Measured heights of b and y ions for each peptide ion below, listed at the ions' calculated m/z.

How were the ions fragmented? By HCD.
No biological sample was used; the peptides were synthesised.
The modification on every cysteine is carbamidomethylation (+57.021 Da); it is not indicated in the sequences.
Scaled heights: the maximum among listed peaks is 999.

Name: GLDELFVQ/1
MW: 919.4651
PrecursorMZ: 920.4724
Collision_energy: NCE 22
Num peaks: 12
147.076 72 y1
171.113 2 b2
246.145 59 y2
286.140 23 b3
393.213 236 y3
415.182 105 b4
506.297 88 y4
528.266 347 b5
635.340 23 y5
675.335 801 b6
750.367 15 y6
774.403 999 b7

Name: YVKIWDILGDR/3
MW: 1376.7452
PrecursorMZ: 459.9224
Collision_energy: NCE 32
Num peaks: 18
175.119 292 y1
230.629 51 y4^2+
263.139 58 b2
290.146 35 y2
347.167 708 y3
391.234 38 b3
403.216 40 b6^2+
460.251 999 y4
504.318 138 b4
558.314 35 y9^2+
573.336 156 y5
607.848 6 y10^2+
688.362 102 y6
690.397 31 b5
805.424 228 b6
874.442 113 y7
918.508 42 b7
987.526 71 y8

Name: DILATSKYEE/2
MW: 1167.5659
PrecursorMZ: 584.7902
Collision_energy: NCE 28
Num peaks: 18
148.060 208 y1
229.118 999 b2
277.103 21 y2
342.202 448 b3
378.674 21 y6^2+
413.239 118 b4
440.166 34 y3
470.735 49 y8^2+
514.287 34 b5
568.261 121 y4
601.319 7 b6
655.293 226 y5
729.414 9 b7
756.341 594 y6
827.378 646 y7
892.477 42 b8
940.462 440 y8
1021.520 64 b9

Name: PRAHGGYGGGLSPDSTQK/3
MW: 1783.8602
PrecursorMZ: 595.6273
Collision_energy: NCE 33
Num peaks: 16
147.113 374 y1
288.654 253 b6^2+
338.169 324 y6^2+
370.185 349 b7^2+
381.685 166 y7^2+
398.696 188 b8^2+
427.207 273 b9^2+
455.718 999 b10^2+
463.251 302 y4
512.260 390 b11^2+
555.776 216 b12^2+
578.278 404 y5
675.331 807 y6
762.363 756 y7
910.428 252 b10
1046.511 213 y11

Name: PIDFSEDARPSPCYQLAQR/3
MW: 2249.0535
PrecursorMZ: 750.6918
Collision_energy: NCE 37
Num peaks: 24
175.119 394 y1
211.144 265 b2
303.178 56 y2
326.171 493 b3
374.215 73 y3
473.239 23 b4
487.299 69 y4
518.256 77 y8^2+
560.271 16 b5
610.298 45 y10^2+
615.357 56 y5
688.349 48 y11^2+
723.867 999 y12^2+
778.421 60 y6
781.381 120 y13^2+
845.902 54 y14^2+
889.418 183 y15^2+
938.451 35 y7
962.952 346 y16^2+
1020.466 521 y17^2+
1035.504 104 y8
1077.008 155 y18^2+
1122.536 26 y9
1219.589 344 y10

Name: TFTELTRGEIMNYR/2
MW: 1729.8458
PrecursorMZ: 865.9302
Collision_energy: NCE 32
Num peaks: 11
175.119 941 y1
249.123 459 b2
583.266 198 y4
626.827 616 y10^2+
696.350 442 y5
697.343 107 b12^2+
825.392 153 y6
849.446 166 b7
882.414 999 y7
1035.510 573 b9
1279.635 188 b11

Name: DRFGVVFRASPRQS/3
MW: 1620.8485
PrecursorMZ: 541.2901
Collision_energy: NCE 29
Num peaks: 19
106.050 214 y1
234.108 51 y2
244.135 44 y4^2+
272.135 112 b2
401.220 50 y7^2+
474.754 164 y8^2+
487.262 197 y4
489.269 481 b8^2+
524.288 139 y9^2+
524.788 124 b9^2+
568.304 291 b10^2+
573.823 96 y10^2+
574.294 132 y5
575.294 314 b5
602.333 540 y11^2+
645.331 348 y6
674.362 306 b6
675.867 999 y12^2+
694.881 168 b12^2+

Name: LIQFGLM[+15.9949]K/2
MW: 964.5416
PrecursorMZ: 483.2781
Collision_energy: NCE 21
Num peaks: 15
147.113 26 y1
227.175 467 b2
294.148 29 y2
355.234 190 b3
370.194 253 y6^2+
407.232 13 y3
426.736 91 y7^2+
464.254 132 y4
502.302 23 b4
559.324 5 b5
611.322 366 y5
672.408 7 b6
739.381 999 y6
819.443 16 b7
852.465 69 y7

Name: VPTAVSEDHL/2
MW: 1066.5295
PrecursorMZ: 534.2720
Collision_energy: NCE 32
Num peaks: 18
132.102 4 y1
197.128 117 b2
269.161 102 y2
298.176 41 b3
350.169 8 y6^2+
369.213 100 b4
384.188 51 y3
436.211 11 y8^2+
468.282 25 b5
468.725 35 b9^2+
484.738 999 y9^2+
513.230 29 y4
600.262 260 y5
699.331 210 y6
770.368 314 y7
799.383 29 b8
871.416 427 y8
968.468 113 y9

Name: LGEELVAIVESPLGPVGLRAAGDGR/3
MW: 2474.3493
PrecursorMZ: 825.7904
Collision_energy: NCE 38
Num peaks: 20
171.113 72 b2
175.119 252 y1
232.140 446 y2
300.155 84 b3
404.189 15 y4
429.198 118 b4
475.226 17 y5
534.799 30 y11^2+
542.282 42 b5
546.263 35 y6
563.310 22 y12^2+
668.378 90 y14^2+
711.894 193 y15^2+
712.388 120 b7
776.416 91 y16^2+
825.472 999 b8
882.492 89 y18^2+
918.010 183 y19^2+
967.545 81 y20^2+
1603.894 41 b16

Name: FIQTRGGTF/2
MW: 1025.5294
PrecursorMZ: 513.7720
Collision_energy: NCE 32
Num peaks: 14
166.086 99 y1
261.160 78 b2
267.134 16 y2
383.696 13 y7^2+
389.218 13 b3
431.233 13 b8^2+
440.238 17 y8^2+
537.278 34 y5
638.326 245 y6
646.367 14 b5
703.389 5 b6
766.384 999 y7
861.458 49 b8
879.468 93 y8